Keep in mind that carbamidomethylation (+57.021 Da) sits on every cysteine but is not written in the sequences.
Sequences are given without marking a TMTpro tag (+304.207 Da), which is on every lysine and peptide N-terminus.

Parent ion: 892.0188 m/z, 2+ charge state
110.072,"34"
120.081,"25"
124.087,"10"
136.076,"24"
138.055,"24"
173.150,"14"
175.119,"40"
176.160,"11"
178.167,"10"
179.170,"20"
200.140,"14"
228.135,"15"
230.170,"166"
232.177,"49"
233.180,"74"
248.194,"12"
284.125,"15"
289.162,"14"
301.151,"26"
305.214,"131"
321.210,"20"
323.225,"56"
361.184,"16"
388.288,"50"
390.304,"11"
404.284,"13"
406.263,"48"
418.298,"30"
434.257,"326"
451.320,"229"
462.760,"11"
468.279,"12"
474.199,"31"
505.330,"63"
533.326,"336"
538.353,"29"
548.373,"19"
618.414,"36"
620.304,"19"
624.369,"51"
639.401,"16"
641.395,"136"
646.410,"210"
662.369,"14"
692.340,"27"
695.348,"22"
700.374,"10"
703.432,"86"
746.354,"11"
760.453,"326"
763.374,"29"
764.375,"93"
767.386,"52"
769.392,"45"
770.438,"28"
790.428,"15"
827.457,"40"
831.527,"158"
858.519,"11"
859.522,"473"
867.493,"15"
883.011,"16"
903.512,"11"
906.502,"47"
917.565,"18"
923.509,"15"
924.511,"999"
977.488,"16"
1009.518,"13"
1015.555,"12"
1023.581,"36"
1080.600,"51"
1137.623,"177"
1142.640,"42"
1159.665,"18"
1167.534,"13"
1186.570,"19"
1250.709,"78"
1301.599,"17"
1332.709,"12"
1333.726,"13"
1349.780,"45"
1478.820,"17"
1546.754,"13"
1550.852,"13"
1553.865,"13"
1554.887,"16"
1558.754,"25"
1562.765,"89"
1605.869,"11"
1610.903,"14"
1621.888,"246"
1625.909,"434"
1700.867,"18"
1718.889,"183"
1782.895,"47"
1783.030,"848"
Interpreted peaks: {"y1+ +K": 451.320, "y2+ +W[Trp->Kynurenin]": 641.395, "y3+ +E": 770.438, "y4+ +G": 827.457, "y5+ +P": 924.511, "y5++": 462.760, "y6+ +V": 1023.581, "y7+ +G": 1080.600, "y8+ +G": 1137.623, "y9+ +I": 1250.709, "y10+ +V": 1349.780, "b1+ +E": 434.257, "b2+ +V": 533.326, "b3+ +I": 646.410, "b4+ +G": 703.432, "b5+ +G": 760.453, "b6+ +V": 859.522, "b9+ +PGE": 1142.640, "b10+ +W[Trp->Kynurenin]": 1332.709, "y2-NH3+": 624.369, "y5-H2O+": 906.502, "a1+": 406.263, "a2+": 505.330, "a3+": 618.414, "a6+": 831.527, "prec-H2O++": 883.011, "prec+": 1783.030, "internal IGG": 228.135, "internal PGE": 284.125, "internal PGEW[Trp->Kynurenin]": 474.199, "intact tag": 305.214}
Peptide call: EVIGGVPGEW[Trp->Kynurenin]K, probability 0.90
PTMs: oxidation to kynurenine on W10; Molecular formula: C69[13C]14H133N15[15N]4O23; Intensity explained: 67%; Bonds covered: 10 of 10; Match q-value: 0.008; Species: Python bivittatus; Neutral mass: 1782.023 Da; Residues the ladder does not order: none

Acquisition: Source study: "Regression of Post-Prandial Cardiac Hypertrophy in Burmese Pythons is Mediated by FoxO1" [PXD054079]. This one is from Python bivittatus. Sample conditions: material: heart ventricle tissue; mixed: pooled feeding timepoints (TMT multiplex). The digesting enzyme was trypsin. The peptides were measured on Q Exactive HF-X. Fragment m/z values are singly charged equivalents where a charge could be assigned, and as recorded otherwise.